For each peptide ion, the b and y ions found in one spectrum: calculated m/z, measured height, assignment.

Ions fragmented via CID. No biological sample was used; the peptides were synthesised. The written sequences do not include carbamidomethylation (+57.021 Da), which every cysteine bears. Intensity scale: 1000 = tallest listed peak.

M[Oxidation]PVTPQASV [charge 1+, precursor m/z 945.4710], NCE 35
344.164: 21 (b3), 404.214: 12 (y4),
445.212: 208 (b4), 501.267: 1000 (y5),
542.264: 4 (b5), 602.314: 438 (y6),
670.323: 85 (b6), 701.383: 131 (y7),
741.360: 276 (b7), 798.436: 27 (y8),
828.392: 175 (b8)

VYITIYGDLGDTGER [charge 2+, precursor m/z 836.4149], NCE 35
263.139: 29 (b2), 304.162: 10 (y2),
361.183: 52 (y3), 374.185: 12 (y7++),
376.223: 35 (b3), 460.209: 15 (y9++),
462.231: 90 (y4), 477.271: 79 (b4),
541.741: 18 (y10++), 577.258: 193 (y5),
590.355: 170 (b5), 598.283: 26 (y11++),
634.279: 334 (y6), 648.807: 57 (y12++),
705.349: 147 (y13++), 747.363: 117 (y7),
753.418: 148 (b6), 786.881: 67 (y14++),
810.440: 73 (b7), 862.390: 134 (y8),
919.412: 574 (y9), 925.467: 71 (b8),
1038.551: 181 (b9), 1082.475: 1000 (y10),
1095.572: 128 (b10), 1195.559: 118 (y11),
1210.599: 59 (b11), 1296.607: 201 (y12),
1311.647: 51 (b12), 1368.668: 10 (b13),
1409.691: 44 (y13), 1497.711: 57 (b14)

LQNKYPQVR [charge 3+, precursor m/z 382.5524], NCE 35
175.119: 6 (y1), 201.627: 2 (y3++),
242.150: 196 (b2), 250.153: 119 (y4++),
274.187: 20 (y2), 324.179: 60 (b5++),
331.685: 23 (y5++), 356.193: 9 (b3),
372.706: 12 (b6++), 395.732: 36 (y6++),
402.246: 36 (y3), 436.735: 9 (b7++),
452.754: 1000 (y7++), 484.288: 25 (b4),
486.269: 3 (b8++), 499.299: 259 (y4),
516.783: 245 (y8++), 647.351: 34 (b5),
662.362: 66 (y5), 744.404: 1 (b6),
790.457: 1 (y6)

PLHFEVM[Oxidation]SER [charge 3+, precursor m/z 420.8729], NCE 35
175.119: 128 (y1), 196.100: 16 (y3++),
211.144: 24 (b2), 248.139: 39 (b4++),
269.618: 272 (y4++), 304.162: 80 (y2),
312.661: 637 (b5++), 319.152: 599 (y5++),
348.203: 804 (b3), 362.195: 744 (b6++),
383.674: 25 (y6++), 391.194: 999 (y3),
435.713: 420 (b7++), 457.208: 214 (y7++),
479.229: 43 (b8++), 495.271: 96 (b4),
525.737: 138 (y8++), 538.229: 1000 (y4),
543.750: 82 (b9++), 582.279: 234 (y9++),
624.314: 569 (b5), 637.297: 378 (y5),
723.382: 248 (b6), 766.340: 54 (y6),
870.418: 17 (b7), 913.408: 18 (y7),
957.450: 1 (b8)

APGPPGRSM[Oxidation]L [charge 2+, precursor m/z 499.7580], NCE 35
169.097: 69 (b2), 226.119: 40 (b3),
279.137: 7 (y2), 317.177: 1 (b7++),
323.171: 39 (b4), 338.676: 53 (y6++),
360.693: 6 (b8++), 366.169: 26 (y3),
387.202: 504 (y7++), 415.713: 652 (y8++),
420.224: 26 (b5), 434.211: 162 (b9++),
464.239: 1000 (y9++), 477.246: 53 (b6),
522.270: 9 (y4), 579.292: 66 (y5),
633.347: 27 (b7), 676.345: 677 (y6),
720.379: 13 (b8), 773.397: 112 (y7),
830.419: 367 (y8), 867.414: 11 (b9),
927.472: 2 (y9)

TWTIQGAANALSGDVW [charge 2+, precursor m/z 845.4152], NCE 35
288.134: 79 (b2), 304.166: 112 (y2),
389.182: 117 (b3), 419.193: 23 (y3),
476.214: 136 (y4), 502.266: 218 (b4),
563.246: 746 (y5), 630.325: 383 (b5),
676.330: 498 (y6), 687.346: 131 (b6),
747.367: 301 (y7), 758.383: 637 (b7),
829.420: 432 (b8), 861.410: 558 (y8),
932.447: 809 (y9), 943.463: 279 (b9),
1003.484: 72 (y10), 1014.500: 447 (b10),
1060.506: 582 (y11), 1127.584: 1000 (b11),
1188.564: 610 (y12), 1214.616: 297 (b12),
1271.638: 52 (b13), 1301.648: 95 (y13),
1386.665: 507 (b14), 1402.696: 10 (y14),
1485.733: 549 (b15)

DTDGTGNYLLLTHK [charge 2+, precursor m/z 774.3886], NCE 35
284.172: 91 (y2), 332.109: 120 (b3),
385.219: 532 (y3), 389.130: 76 (b4),
444.271: 53 (y7++), 490.178: 181 (b5),
498.303: 997 (y4), 501.293: 75 (y8++),
529.803: 151 (y9++), 547.199: 45 (b6),
580.327: 129 (y10++), 608.838: 1000 (y11++),
611.388: 408 (y5), 661.242: 427 (b7),
666.351: 506 (y12++), 701.336: 114 (b13++),
716.875: 656 (y13++), 724.472: 552 (y6),
824.306: 317 (b8), 887.535: 423 (y7),
937.390: 184 (b9), 1001.578: 273 (y8),
1050.474: 239 (b10), 1058.599: 975 (y9),
1159.647: 133 (y10), 1163.558: 196 (b11),
1216.668: 227 (y11), 1264.606: 114 (b12),
1331.695: 90 (y12), 1401.664: 112 (b13)

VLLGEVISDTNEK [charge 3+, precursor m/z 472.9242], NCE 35
147.113: 28 (y1), 195.603: 8 (y3++),
213.160: 239 (b2), 246.127: 57 (y4++),
276.155: 28 (y2), 326.244: 92 (b3),
347.156: 127 (y6++), 383.265: 44 (b4),
390.198: 121 (y3), 403.698: 143 (y7++),
453.232: 143 (y8++), 491.246: 41 (y4),
512.308: 123 (b5), 517.754: 21 (y9++),
546.264: 756 (y10++), 602.806: 580 (y11++),
606.273: 137 (y5), 611.376: 1000 (b6),
659.348: 34 (y12++), 693.305: 473 (y6),
724.460: 255 (b7), 806.389: 28 (y7),
811.492: 7 (b8), 905.457: 1 (y8),
926.519: 1 (b9), 1027.567: 2 (b10)

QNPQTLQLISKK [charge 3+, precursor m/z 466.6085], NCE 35
147.113: 5 (y1), 238.166: 1 (y4++),
243.109: 29 (b2), 275.208: 6 (y2),
294.708: 19 (y5++), 340.162: 9 (b3),
358.737: 28 (y6++), 362.240: 14 (y3),
415.279: 29 (y7++), 465.803: 2 (y8++),
475.324: 16 (y4), 529.832: 17 (y9++),
578.358: 1000 (y10++), 588.408: 33 (y5),
626.356: 17 (b11++), 635.380: 75 (y11++),
682.352: 4 (b6), 716.466: 37 (y6),
810.410: 4 (b7), 923.495: 8 (b8),
1036.579: 5 (b9)

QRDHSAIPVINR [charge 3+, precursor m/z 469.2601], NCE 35
143.087: 3 (b2++), 145.085: 1 (y2++),
175.119: 17 (y1), 251.161: 3 (y4++),
269.130: 25 (b4++), 285.167: 4 (b2),
289.162: 13 (y2), 299.687: 718 (y5++),
312.646: 52 (b5++), 348.165: 399 (b6++),
356.229: 64 (y6++), 391.748: 97 (y7++),
400.194: 11 (b3), 402.246: 116 (y3),
404.707: 883 (b7++), 435.264: 9 (y8++),
453.233: 22 (b8++), 501.314: 65 (y4),
502.767: 28 (b9++), 537.253: 33 (b4),
559.309: 23 (b10++), 561.307: 11 (y10++),
598.367: 1000 (y5), 616.331: 27 (b11++),
624.285: 10 (b5), 639.357: 16 (y11++),
695.322: 81 (b6), 711.451: 41 (y6),
782.488: 23 (y7), 808.406: 206 (b7),
869.520: 5 (y8), 905.459: 1 (b8),
1004.527: 1 (b9)

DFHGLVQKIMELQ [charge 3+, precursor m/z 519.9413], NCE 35
147.076: 34 (y1), 229.095: 2 (b4++),
260.160: 122 (y2), 263.103: 5 (b2),
285.637: 3 (b5++), 381.215: 5 (y6++),
389.203: 98 (y3), 399.201: 31 (b7++),
400.162: 27 (b3), 445.244: 29 (y7++),
463.248: 44 (b8++), 494.778: 63 (y8++),
519.790: 2 (b9++), 520.244: 7 (y4),
551.320: 1 (y9++), 570.267: 74 (b5),
579.831: 4 (y10++), 585.310: 220 (b10++),
633.328: 53 (y5), 648.361: 8 (y11++),
649.832: 679 (b11++), 669.336: 143 (b6),
706.374: 1000 (b12++), 721.895: 1 (y12++),
761.423: 43 (y6), 797.394: 181 (b7),
889.481: 21 (y7), 925.489: 15 (b8),
988.550: 1 (y8), 1038.573: 13 (b9),
1169.614: 1 (b10), 1298.656: 2 (b11)

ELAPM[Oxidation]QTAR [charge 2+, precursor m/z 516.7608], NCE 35
175.119: 11 (y1), 238.135: 1 (y4++),
243.134: 32 (b2), 246.156: 22 (y2),
311.652: 3 (y5++), 314.171: 35 (b3),
347.204: 30 (y3), 360.179: 1000 (y6++),
395.697: 254 (y7++), 411.224: 1 (b4),
452.239: 2 (y8++), 475.262: 47 (y4),
558.259: 2 (b5), 622.298: 12 (y5),
686.318: 2 (b6), 719.350: 252 (y6),
787.365: 2 (b7), 790.388: 84 (y7),
858.403: 4 (b8), 903.472: 1 (y8)

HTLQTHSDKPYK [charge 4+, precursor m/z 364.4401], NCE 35
120.061: 33 (b2++), 147.113: 123 (y1),
176.603: 27 (b3++), 179.113: 11 (y4+++),
204.118: 1000 (y3++), 239.114: 331 (b2),
240.126: 90 (b6+++), 240.632: 90 (b4++),
268.166: 283 (y4++), 269.137: 35 (b7+++),
291.156: 25 (b5++), 292.152: 460 (y7+++),
310.176: 242 (y2), 325.679: 278 (y5++),
325.835: 278 (y8+++), 350.177: 333 (b9+++),
352.198: 237 (b3), 369.195: 435 (y6++),
403.201: 161 (b7++), 406.216: 214 (y10+++),
407.229: 713 (y3), 436.883: 607 (b11+++),
437.725: 718 (y7++), 439.898: 415 (y11+++),
460.715: 512 (b8++), 480.257: 371 (b4),
488.248: 578 (y8++), 524.762: 254 (b9++),
535.324: 238 (y4), 552.278: 284 (y9++),
573.289: 12 (b10++), 581.304: 45 (b5),
608.820: 30 (y10++), 650.351: 18 (y5),
718.363: 6 (b6), 737.383: 53 (y6),
805.395: 6 (b7), 874.442: 6 (y7),
920.422: 25 (b8)

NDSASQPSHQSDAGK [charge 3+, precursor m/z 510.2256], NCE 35
230.077: 218 (b2), 275.171: 69 (y3),
317.109: 119 (b3), 388.146: 152 (b4),
415.194: 344 (y8++), 463.720: 447 (y9++),
475.178: 83 (b5), 477.230: 21 (y5),
571.265: 199 (y11++), 603.237: 97 (b6),
606.784: 313 (y12++), 627.753: 78 (b12++),
650.300: 1000 (y13++), 742.348: 52 (y7)